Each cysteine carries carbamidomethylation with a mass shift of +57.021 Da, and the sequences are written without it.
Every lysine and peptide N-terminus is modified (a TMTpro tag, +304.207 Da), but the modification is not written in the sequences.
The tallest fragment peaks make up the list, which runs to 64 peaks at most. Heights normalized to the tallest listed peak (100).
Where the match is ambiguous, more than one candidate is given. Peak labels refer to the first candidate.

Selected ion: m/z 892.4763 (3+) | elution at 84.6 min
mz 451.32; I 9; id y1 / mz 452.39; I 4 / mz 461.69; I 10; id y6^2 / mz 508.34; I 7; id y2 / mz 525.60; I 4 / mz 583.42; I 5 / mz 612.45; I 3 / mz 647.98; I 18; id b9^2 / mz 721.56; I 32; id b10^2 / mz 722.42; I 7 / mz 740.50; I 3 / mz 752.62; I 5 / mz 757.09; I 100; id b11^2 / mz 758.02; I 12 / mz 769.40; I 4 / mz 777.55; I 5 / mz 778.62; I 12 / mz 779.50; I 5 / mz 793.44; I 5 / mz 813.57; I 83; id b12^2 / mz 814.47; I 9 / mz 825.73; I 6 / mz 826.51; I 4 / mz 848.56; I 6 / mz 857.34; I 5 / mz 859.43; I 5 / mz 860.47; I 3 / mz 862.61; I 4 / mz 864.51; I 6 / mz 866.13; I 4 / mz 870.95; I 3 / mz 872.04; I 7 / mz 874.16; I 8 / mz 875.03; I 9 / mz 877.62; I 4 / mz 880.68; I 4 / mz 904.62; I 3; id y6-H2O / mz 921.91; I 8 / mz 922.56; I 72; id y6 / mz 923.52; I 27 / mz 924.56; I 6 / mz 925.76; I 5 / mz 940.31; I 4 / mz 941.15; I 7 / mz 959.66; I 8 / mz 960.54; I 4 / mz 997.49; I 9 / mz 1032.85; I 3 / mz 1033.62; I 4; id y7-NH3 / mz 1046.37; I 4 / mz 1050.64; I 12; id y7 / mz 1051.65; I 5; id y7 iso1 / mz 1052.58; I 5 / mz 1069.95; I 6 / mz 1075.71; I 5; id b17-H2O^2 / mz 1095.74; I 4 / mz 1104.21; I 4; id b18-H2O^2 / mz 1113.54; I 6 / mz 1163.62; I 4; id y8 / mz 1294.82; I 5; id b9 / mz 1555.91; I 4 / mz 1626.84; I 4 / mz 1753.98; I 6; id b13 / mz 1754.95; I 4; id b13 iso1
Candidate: VTTMDAELEFAIQPN[Deamidated]TTGK (0.90)
Modified residues: deamidation on N15 | Monoisotopic mass: 2674.4021 Da | Precursor error: +1.9 ppm | Share of listed intensity explained: 58% | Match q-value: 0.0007 | Neutral mass: 2674.407 Da | Residues whose order the peaks leave open: V1-E9, P14-T17

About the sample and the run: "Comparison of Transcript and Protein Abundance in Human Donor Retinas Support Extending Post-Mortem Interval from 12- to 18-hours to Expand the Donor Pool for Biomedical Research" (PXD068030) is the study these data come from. The sample under study is from Homo sapiens. The sample: material: retina (macular punch inferior to fovea); mixed in multiplex: post-mortem interval 12 h and 18 h, 7 donors; fraction: high pH fraction 24% acetonitrile. The proteins underwent trypsin digestion. The mass spectrometer used was Orbitrap Eclipse, with CID as the fragmentation method. Low-resolution MS/MS; allow 0.5 m/z on fragment masses.